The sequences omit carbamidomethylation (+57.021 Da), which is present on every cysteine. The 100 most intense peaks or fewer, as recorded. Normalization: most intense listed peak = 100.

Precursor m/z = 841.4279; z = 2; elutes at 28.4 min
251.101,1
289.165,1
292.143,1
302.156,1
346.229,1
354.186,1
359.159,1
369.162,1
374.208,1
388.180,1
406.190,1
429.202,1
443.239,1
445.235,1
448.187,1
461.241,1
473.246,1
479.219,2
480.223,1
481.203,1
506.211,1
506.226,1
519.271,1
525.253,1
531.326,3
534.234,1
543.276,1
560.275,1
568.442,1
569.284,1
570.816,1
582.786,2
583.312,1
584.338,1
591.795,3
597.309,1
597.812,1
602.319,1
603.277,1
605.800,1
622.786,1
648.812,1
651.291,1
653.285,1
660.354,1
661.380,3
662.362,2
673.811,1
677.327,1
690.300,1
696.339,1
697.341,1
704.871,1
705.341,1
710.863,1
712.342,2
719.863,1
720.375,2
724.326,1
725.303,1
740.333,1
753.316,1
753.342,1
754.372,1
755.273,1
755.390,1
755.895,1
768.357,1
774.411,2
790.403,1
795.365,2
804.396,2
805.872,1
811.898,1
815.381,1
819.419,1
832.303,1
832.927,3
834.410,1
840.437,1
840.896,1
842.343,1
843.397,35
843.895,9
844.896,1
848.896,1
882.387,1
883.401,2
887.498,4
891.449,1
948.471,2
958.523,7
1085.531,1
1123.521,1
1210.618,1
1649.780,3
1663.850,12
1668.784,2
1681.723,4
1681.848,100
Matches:
1) ATADLN(deam)HALNESVAVR	moderate, 80%
Labelled peaks:
mz,ion
359.16,b4
531.33,y5
662.36,y12^2
710.86,y13-H2O^2
719.86,y13^2
724.33,b7
754.37,b15^2
755.39,y14^2
755.90,y14^2 13C
774.41,y7
795.37,b8
832.93,precursor-NH3^2
887.50,y8
958.52,y9
1210.62,y11
1681.85,precursor

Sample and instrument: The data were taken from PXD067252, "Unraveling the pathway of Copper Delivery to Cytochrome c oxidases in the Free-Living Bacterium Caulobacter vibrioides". The sample analysed here came from Caulobacter vibrioides NA1000. Conditions of this sample: strain: NA1000; material: whole cells. Digestion was done with trypsin. The mass spectrometer used for acquisition was timsTOF Pro.